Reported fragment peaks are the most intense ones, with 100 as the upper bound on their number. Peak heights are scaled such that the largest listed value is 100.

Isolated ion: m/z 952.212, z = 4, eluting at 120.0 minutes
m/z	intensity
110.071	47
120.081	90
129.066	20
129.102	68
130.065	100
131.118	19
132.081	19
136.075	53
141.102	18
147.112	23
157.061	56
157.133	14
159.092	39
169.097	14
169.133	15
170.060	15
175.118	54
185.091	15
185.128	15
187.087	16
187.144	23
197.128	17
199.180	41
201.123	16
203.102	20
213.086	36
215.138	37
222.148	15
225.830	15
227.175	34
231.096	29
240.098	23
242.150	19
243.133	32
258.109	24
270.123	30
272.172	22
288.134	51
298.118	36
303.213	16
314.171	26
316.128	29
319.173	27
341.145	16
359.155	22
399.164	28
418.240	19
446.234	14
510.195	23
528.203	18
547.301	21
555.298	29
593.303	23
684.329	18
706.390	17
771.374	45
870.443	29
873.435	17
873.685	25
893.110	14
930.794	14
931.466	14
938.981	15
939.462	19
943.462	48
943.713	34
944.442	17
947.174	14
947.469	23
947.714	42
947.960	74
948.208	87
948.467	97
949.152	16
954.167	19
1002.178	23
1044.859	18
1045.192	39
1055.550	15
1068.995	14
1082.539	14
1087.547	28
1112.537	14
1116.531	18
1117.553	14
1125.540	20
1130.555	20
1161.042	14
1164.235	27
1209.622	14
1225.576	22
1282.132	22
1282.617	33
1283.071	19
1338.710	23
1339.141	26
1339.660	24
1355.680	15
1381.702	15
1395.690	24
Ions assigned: y1 at 175.12, y3 at 319.17, y4 at 418.24, y5 at 555.30, y7 at 771.37, y8 at 870.44, y9 at 1055.55, y11 at 1355.68, y17²⁺ at 1069.00, y18²⁺ at 1125.54, y19²⁺ at 1161.04, y20²⁺ at 1225.58, y21²⁺ at 1282.13, y26³⁺ at 1044.86, y27³⁺ at 1087.55, y29³⁺ at 1164.24, y29⁴⁺ at 873.44, b2 at 316.13, y18-H2O²⁺ at 1116.53, b2-H2O at 298.12, b3-H2O at 399.16, b4-H2O at 528.20, b9-H2O at 1112.54, b11-H2O at 1338.71, b11-NH3 at 1339.66, a2 at 288.13, precursor-H2O⁴⁺ at 947.71, precursor-NH3⁴⁺ at 947.96, internal-LEA at 314.17, internal-TEQ-H2O at 341.15, internal-TEQ at 359.16, immonium H at 110.07, immonium Y at 136.08, immonium W at 159.09, y29⁴⁺+i at 873.69, precursor-NH3⁴⁺+i at 948.21, precursor-NH3⁴⁺+2i at 948.47, y26³⁺+i at 1045.19
Call: EWTEQETLLLLEALEMYKDDWNK[Carbamidomethyl]VSEHVGSR [medium]

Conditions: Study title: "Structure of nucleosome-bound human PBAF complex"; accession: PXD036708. Organism of origin: Homo sapiens. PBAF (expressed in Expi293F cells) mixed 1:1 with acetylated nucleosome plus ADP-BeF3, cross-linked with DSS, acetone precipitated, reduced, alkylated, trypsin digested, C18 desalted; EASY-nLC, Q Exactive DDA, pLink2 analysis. Proteolysis was carried out with trypsin. The instrument in this experiment was Q Exactive; ions were fragmented by HCD.